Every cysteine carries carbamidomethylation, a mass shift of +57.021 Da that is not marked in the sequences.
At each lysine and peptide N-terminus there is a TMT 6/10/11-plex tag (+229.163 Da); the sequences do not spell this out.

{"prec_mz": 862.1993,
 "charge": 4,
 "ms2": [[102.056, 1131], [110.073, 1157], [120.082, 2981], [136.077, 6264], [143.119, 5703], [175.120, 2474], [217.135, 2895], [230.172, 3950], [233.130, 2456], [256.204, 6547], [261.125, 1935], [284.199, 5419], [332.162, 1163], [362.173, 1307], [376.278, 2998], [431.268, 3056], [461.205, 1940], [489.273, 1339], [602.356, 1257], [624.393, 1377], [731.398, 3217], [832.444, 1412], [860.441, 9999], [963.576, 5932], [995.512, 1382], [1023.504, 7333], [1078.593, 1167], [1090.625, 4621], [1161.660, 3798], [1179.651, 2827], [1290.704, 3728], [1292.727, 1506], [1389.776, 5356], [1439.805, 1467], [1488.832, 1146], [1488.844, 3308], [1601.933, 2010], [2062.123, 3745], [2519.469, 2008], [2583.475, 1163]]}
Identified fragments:
ion	m/z
y1 +R	175.12
y7	1090.63
y8 +A	1161.66
y9 +E	1290.70
y10 +V	1389.78
y11 +V	1488.83
y12 +I	1601.93
y16	2062.12
b2 +VC	489.27
b3 +L	602.36
b4 +E	731.40
b5 +E	860.44
b6 +Y	1023.50
a5	832.44
a6	995.51
YP-CO internal	233.13
YP internal	261.13
PFS internal	332.16
PYT internal	362.17
PFSE internal	461.21
imm E	102.06
imm F	120.08
imm Y	136.08
intact tag	230.17
Candidates, best first: {"VCLEEYPYTPFSEIVVEAPQAFKDR": "near certain, 99%"}
PTMs: only the fixed ones | Precursor error: -0.0 ppm | Explained intensity: 61% | Cleavages seen: 13 of 24 | Protein match: Universal stress protein (H16_A2220, Q0K9K4) | Residues: 37-61 | Organism: Cupriavidus necator

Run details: The specimen is from Cupriavidus necator H16. The sample: strain: H16; material: cells. enzyme=trypsin. Instrument | Q Exactive. Fragment peaks have been charge-reduced to 1+ wherever their charge could be determined.